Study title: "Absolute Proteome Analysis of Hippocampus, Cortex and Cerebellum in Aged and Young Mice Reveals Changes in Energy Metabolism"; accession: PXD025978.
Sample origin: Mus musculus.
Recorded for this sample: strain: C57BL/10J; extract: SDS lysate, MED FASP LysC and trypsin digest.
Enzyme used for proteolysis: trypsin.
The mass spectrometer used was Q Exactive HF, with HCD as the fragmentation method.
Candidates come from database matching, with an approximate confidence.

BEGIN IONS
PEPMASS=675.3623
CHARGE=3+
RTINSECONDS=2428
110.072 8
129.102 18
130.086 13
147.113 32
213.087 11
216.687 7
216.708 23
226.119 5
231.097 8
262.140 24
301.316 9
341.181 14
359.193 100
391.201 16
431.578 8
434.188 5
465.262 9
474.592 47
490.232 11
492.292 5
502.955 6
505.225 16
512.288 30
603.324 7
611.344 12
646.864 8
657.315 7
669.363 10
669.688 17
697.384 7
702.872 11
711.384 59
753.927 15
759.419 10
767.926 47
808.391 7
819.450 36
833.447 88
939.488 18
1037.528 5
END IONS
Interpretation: GQRRSSVLVTHAELMPDK, 90%
Modified residues: none | Monoisotopic mass: 2023.0633 Da | Error: +0.9 ppm | Intensity explained: 65% | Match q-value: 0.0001 | Protein match: DmX-like protein 2 (Dmxl2, Q8BPN8) | Species: Mus musculus | Measured neutral mass: 2023.065 Da
Identified fragments: [(110.07, "H immonium"), (129.10, "y(1)-18"), (130.09, "y(1)-17"), (147.11, "y(1)"), (213.09, "internal-PD"), (262.14, "y(2)"), (341.18, "y(3)-18"), (359.19, "y(3)"), (490.23, "y(4)"), (492.29, "b(9)^2"), (611.34, "b(11)^2"), (646.86, "b(12)^2"), (669.36, "p-18^3"), (669.69, "p-17^3"), (702.87, "b(13)-17^2"), (711.38, "b(13)^2"), (759.42, "b(14)-17^2"), (767.93, "b(14)^2"), (833.45, "b(15)^2"), (939.49, "b(17)^2")]